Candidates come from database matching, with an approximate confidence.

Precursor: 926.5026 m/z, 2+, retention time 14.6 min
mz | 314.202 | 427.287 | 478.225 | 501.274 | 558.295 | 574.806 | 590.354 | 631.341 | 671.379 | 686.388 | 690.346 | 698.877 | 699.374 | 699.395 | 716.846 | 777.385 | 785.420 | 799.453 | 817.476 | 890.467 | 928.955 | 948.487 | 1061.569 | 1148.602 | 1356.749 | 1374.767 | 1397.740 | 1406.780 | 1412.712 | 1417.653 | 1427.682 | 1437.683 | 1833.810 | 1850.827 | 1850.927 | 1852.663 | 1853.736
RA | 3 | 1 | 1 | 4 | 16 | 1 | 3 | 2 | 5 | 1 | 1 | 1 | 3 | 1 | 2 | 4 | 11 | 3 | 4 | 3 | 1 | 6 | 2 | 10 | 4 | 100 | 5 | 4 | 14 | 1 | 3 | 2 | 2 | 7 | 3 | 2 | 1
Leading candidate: IISLYNIGPAASRLSYGG
Est. probability: 85%
Mods: none
Formula: C84H134N22O25
Bonds covered: 6 of 17
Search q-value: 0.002
Peak labels: 1148.602: y_12+; 817.476: b_7+; 1356.749: b_13+; 590.354: b_5+; 314.202: b_3+; 799.453: b_7-H2O+; 574.806: y_12++; 427.287: b_4+; 478.225: y_5-H2O+; 686.388: b_6-H2O+

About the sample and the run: The protein sample was treated with trypsin for digestion. The measurements used timsTOF Pro as the mass spectrometer and CID for fragmentation.